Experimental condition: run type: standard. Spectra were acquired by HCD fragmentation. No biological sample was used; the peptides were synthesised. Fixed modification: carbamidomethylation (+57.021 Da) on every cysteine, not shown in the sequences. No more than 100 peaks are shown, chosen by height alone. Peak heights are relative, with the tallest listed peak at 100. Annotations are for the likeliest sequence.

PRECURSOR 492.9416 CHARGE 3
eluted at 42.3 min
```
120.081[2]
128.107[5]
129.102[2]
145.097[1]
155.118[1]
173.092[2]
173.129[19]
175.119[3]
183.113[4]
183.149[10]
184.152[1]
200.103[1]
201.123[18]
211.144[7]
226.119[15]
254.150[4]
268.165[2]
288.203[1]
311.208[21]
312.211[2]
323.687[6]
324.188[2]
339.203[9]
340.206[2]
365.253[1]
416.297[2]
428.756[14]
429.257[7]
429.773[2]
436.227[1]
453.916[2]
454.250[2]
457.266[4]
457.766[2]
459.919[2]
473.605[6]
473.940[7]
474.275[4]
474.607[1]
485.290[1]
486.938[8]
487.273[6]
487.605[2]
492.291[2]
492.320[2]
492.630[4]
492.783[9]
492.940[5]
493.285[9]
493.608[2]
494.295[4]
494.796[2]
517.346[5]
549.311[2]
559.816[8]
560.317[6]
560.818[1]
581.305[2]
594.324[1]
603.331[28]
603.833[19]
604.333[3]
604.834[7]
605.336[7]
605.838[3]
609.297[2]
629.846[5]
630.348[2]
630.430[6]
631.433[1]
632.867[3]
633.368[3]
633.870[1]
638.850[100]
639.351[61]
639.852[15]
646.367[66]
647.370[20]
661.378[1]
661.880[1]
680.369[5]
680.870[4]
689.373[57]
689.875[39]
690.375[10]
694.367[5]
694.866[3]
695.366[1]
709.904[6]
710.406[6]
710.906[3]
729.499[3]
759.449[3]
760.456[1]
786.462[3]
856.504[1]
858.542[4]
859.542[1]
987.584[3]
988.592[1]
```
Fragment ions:
175.119: y1
288.203: y2
416.297: y3
517.346: y4
630.430: y5
729.499: y6
365.253: y6++
858.542: y7
429.773: y7++
987.584: y8
559.816: y9++
603.331: y10++
638.850: y11++
689.373: y12++
459.919: y12+++
201.123: b2
485.290: y8-H2O++
594.324: y10-H2O++
629.846: y11-H2O++
680.369: y12-H2O++
183.113: b2-H2O
254.150: b3-H2O
173.129: a2
486.938: parent-H2O+++
492.940: parent+++
145.097: int TA-CO
173.092: int TA
487.273: parent-H2O+++ iso1
487.605: parent-H2O+++ iso2
560.317: y9++ iso1
560.818: y9++ iso2
603.833: y10++ iso1
604.333: y10++ iso2
630.348: y11-H2O++ iso1
631.433: y5 iso1
639.351: y11++ iso1
639.852: y11++ iso2
680.870: y12-H2O++ iso1
689.875: y12++ iso1
690.375: y12++ iso2
859.542: y7 iso1
988.592: y8 iso1
Call: VTASMEEVLTKLR
Match probability: 0.99
Modifications: none | Chemical formula: C63H113N17O21S | Theoretical neutral mass: 1475.8018 Da | Mass error: +0.8 ppm | Intensity explained: 60% | Bonds covered: 12 of 12 | Measured neutral mass: 1475.803 Da | Residues whose order the peaks leave open: none